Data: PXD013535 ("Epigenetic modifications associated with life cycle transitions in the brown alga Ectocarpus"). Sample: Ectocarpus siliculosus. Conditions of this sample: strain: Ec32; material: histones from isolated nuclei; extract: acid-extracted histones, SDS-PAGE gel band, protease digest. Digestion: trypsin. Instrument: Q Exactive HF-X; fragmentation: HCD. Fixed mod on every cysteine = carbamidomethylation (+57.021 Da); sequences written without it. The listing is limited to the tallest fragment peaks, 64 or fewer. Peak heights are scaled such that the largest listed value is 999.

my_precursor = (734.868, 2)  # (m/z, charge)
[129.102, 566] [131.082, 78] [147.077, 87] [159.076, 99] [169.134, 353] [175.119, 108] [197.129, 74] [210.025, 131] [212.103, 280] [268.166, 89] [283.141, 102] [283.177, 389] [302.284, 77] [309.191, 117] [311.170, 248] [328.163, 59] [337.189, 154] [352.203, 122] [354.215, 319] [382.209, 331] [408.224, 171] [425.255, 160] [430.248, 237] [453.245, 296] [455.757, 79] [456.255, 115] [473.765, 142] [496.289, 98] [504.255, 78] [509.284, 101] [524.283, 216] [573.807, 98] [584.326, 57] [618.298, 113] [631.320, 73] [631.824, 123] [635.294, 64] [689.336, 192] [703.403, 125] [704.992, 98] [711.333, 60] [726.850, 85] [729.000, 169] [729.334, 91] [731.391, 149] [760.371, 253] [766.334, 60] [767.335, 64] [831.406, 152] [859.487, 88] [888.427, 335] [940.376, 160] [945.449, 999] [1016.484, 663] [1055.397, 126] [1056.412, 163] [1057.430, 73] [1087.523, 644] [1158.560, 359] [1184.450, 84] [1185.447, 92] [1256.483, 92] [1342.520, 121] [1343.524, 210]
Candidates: {"GGPVAAAGGAAANGGSGAR": 0.99}
Elemental formula: C58H97N23O22 | Monoisotopic mass: 1467.7179 Da | Matched intensity: 57% | Bonds covered: 12 of 18 | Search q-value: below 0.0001 | Source protein: Uncharacterized protein (Esi_0159_0041, D7FLE5) | Location: 115-133 | Species: Ectocarpus siliculosus | Order not fixed by the main ion series: G1-P3, G14-A18
Annotation: 175.119 y1, 504.255 y6, 618.298 y7, 689.336 y8, 760.371 y9, 831.406 y10, 888.427 y11, 945.449 y12, 1016.484 y13, 1087.523 y14, 1158.560 y15, 212.103 b3, 311.170 b4, 382.209 b5, 453.245 b6, 524.283 b7, 283.177 a4, 354.215 a5, 496.289 a7, 169.134 PV-CO internal, 197.129 PV internal, 268.166 PVA internal, 328.163 AAAN internal